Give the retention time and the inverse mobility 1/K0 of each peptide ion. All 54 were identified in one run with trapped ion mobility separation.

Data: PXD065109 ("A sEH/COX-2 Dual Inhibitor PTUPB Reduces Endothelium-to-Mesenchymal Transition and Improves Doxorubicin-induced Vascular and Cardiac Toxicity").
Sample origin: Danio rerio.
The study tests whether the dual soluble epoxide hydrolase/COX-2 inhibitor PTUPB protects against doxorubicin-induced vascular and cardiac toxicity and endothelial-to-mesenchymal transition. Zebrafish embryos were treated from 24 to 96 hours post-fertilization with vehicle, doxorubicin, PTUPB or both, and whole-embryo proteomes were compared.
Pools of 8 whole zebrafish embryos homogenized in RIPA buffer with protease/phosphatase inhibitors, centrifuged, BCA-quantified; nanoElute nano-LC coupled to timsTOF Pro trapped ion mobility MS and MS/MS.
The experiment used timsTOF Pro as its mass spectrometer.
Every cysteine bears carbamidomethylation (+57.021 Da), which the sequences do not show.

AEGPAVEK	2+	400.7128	17.5	0.719
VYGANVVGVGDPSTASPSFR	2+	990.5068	62.7	1.115
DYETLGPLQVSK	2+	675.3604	60.6	0.932
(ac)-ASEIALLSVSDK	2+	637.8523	58.9	0.943
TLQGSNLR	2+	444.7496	21.2	0.762
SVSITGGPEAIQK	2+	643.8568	53.3	0.894
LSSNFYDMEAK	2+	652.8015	61.0	0.906
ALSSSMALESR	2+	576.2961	56.0	0.857
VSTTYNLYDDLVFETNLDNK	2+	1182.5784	67.1	1.247
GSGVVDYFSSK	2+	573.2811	62.1	0.838
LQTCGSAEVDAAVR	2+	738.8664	51.8	0.976
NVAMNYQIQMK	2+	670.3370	60.2	0.937
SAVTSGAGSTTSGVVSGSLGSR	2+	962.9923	51.8	1.077
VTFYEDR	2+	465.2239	54.8	0.765
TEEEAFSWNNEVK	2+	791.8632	61.4	0.987
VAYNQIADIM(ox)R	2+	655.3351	56.7	0.903
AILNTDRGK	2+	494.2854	20.5	0.807
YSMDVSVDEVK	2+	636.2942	56.3	0.900
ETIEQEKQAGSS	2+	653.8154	18.1	0.883
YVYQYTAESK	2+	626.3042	52.1	0.914
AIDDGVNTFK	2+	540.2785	54.2	0.827
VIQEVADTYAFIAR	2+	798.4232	67.1	1.023
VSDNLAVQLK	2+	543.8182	60.3	0.847
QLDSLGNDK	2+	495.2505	22.7	0.800
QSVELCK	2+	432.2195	21.8	0.756
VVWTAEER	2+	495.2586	59.2	0.783
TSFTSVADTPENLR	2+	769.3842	59.1	0.986
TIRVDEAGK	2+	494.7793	20.2	0.814
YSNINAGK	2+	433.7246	17.9	0.749
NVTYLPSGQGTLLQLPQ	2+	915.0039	61.0	1.106
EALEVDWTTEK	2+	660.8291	62.6	0.915
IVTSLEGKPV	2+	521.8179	62.8	0.824
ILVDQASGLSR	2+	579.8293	58.8	0.860
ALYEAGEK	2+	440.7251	21.9	0.762
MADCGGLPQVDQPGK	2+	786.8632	52.1	0.974
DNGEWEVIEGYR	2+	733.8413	61.8	0.943
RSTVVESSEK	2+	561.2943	15.3	0.817
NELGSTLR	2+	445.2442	53.5	0.766
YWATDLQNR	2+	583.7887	62.0	0.868
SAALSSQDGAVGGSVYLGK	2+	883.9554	55.6	1.041
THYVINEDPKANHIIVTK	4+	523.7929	69.9	0.834
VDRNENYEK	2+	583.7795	15.4	0.861
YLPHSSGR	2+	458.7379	17.6	0.784
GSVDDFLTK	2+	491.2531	62.9	0.776
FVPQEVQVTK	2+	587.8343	54.1	0.854
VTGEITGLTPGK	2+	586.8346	55.5	0.870
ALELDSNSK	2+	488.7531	24.2	0.782
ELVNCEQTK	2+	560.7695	20.7	0.842
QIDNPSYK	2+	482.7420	21.0	0.794
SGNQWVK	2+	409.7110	22.2	0.729
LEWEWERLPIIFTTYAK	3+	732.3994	69.0	0.876
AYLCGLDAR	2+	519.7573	62.1	0.835
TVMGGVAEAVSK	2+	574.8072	59.8	0.871
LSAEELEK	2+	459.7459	52.2	0.780